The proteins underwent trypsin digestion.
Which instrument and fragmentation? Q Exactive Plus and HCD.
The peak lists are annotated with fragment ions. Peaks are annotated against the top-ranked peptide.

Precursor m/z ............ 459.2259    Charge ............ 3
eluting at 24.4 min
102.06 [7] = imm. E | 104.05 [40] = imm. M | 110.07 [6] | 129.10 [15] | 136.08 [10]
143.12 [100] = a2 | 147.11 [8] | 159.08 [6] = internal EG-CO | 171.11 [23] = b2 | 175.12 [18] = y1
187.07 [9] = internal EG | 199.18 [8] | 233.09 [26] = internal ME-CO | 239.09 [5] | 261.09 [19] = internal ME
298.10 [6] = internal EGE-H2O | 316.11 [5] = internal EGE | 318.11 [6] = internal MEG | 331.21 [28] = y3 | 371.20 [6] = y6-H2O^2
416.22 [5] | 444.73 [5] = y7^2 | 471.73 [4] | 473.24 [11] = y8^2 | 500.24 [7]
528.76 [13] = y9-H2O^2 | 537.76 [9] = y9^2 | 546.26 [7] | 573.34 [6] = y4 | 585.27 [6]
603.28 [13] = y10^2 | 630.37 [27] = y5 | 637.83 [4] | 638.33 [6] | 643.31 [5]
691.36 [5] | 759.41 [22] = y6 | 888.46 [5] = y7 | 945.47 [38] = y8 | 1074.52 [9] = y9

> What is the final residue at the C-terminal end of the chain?
Arginine [R].

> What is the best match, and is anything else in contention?
GLMEGEEGK[GG]GVR (high)

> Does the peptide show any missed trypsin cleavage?
Zero missed sites.

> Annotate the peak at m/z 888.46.
m/z 888.46, ion y7, the last 7 residues (EEGKGVR), charge 1+.

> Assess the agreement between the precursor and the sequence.
The error is -0.2 ppm, given a calculated m/z of 459.2260.